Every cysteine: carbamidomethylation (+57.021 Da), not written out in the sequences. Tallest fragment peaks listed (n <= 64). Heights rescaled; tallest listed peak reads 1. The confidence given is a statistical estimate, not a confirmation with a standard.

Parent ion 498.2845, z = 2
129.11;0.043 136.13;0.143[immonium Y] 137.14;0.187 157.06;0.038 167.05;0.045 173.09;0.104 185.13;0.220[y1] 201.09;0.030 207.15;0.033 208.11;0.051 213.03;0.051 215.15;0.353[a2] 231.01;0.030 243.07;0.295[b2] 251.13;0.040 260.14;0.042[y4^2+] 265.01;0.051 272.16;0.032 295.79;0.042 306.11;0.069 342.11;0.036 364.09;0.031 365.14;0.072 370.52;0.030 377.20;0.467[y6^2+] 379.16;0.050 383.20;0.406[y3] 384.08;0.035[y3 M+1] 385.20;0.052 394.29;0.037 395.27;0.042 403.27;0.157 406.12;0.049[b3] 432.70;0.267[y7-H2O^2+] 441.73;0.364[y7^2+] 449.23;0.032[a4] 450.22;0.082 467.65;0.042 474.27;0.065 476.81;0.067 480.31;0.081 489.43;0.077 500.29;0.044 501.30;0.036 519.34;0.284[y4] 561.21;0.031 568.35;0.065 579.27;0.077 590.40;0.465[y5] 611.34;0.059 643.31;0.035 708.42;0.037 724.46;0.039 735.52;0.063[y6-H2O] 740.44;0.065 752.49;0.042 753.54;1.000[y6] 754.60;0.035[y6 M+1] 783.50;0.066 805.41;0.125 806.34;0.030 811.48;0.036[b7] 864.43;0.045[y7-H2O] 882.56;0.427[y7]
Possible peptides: {"IEYAK(+8)PTR(+10)": "99%"}
Formula: C32[13C]12H72N6[15N]6O13
Calculated mass: 994.5566 Da
Explained intensity: 67%
Cleavages seen: 6 of 7
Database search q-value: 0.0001
Protein match: Heterogeneous nuclear ribonucleoprotein L (HNRNPL, P14866)
Location: 265-272
Species: Homo sapiens
Stretches of unproven order: P6-T7

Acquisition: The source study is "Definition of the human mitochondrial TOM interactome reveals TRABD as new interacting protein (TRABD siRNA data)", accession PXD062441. Organism: Homo sapiens. Experimental condition: strain: HEK293 Flp-In T-REx; material: whole cell lysate; medium: SILAC DMEM high glucose with 10% dialyzed FBS; time: 72 h after siRNA transfection; silac mix: TRABD siRNA versus non-targeting siRNA. Proteolysis: trypsin. Spectra were recorded on Orbitrap Ascend using HCD fragmentation. Fragments were measured at unit resolution, so match them within 0.5 m/z.